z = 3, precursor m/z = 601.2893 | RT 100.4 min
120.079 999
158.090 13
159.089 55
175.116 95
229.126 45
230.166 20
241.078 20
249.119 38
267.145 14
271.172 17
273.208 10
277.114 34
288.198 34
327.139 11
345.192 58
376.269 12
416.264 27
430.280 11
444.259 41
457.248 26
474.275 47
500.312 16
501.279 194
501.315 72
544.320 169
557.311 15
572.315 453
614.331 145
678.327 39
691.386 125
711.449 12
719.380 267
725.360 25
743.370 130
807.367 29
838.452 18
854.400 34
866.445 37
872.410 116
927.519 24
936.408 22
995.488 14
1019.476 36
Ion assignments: 175.116 (y1+ +R); 288.198 (y2+ +L); 474.275 (y3+ +W); 678.327 (y5+ +GM[Oxidation]); 807.367 (y6+ +E); 936.408 (y7+ +E); 345.192 (b1+ +[TMT6plex]-D); 444.259 (b2+ +V); 501.279 (b3+ +G); 572.315 (b4+ +A); 719.380 (b5+ +F); 866.445 (b6+ +F); 995.488 (b7+ +E); 158.090 (y1-NH3+); 271.172 (y2-NH3+); 457.248 (y3-NH3+); 229.126 (y3-NH3++); 557.311 (y4-CH4SO+); 614.331 (y5-CH4SO+); 743.370 (y6-CH4SO+); 872.410 (y7-CH4SO+); 1019.476 (y8-CH4SO+); 416.264 (a2+); 544.320 (a4+); 691.386 (a5+); 838.452 (a6+); 249.119 (int FE-CO); 277.114 (int FE); 120.079 (Imm-F); 159.089 (Imm-W); 230.166 (cleaved tag)
First choice: [TMT6plex]-DVGAFFEEGM[Oxidation]WLR
Est. probability: 99%
Next best: none close
Modified residues: a TMT 6/10/11-plex tag on the N-terminus and oxidation on M10 | Mass error: -13.7 ppm | Species: Mus musculus | Measured neutral mass: 1800.846 Da

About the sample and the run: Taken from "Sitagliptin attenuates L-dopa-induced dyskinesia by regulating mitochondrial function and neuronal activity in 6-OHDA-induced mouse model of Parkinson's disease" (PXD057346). The sample originates from Mus musculus. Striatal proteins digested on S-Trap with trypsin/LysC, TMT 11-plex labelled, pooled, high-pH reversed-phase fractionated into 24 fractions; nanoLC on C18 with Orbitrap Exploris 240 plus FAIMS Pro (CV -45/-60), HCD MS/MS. Experimental condition: run type: fraction series; material: striatum; mixed conditions: vehicle + L-dopa and sitagliptin + L-dopa; fraction: fraction 01. Proteolysis: trypsin. Mass spectrometer Orbitrap Exploris 240, fragmentation HCD.